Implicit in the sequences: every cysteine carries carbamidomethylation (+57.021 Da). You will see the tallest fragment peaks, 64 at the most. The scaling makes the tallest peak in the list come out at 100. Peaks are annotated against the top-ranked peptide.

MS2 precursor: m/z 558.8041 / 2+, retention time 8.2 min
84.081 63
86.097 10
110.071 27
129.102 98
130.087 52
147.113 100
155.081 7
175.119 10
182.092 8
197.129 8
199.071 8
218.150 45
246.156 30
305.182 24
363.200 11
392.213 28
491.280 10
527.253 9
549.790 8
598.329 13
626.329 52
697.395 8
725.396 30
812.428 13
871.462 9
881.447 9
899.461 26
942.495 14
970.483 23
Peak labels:
ion	m/z
y1 +K	147.113
y2 +A	218.150
y3 +S	305.182
y4 +S	392.213
y5 +V	491.280
b5	527.253
b6 +V	626.329
b7 +V	725.396
b7++	363.200
b8 +S	812.428
b9 +S	899.461
b10 +A	970.483
y1-H2O	129.102
y1-NH3	130.087
y10-H2O	942.495
b9-H2O	881.447
a6	598.329
a7	697.395
a9	871.462
precursor-H2O++	549.790
internal PG	155.081
Imm-K-NH3	84.081
Sequence: RESPGVVSSAK
Match confidence: 0.99
PTMs: none; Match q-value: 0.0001; Protein match: FHA domain protein (MXAN_1361, Q1DCK5); Location: 220-230; Organism: Myxococcus xanthus; Precursor neutral mass: 1115.594 Da; Residues the ladder does not order: R1-G5

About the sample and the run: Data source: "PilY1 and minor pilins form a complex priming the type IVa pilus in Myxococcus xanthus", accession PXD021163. Taxon: Myxococcus xanthus DK 1622. Experimental condition: strain: DK1622 derivative. The proteins had been digested by trypsin. Which instrument? Q Exactive.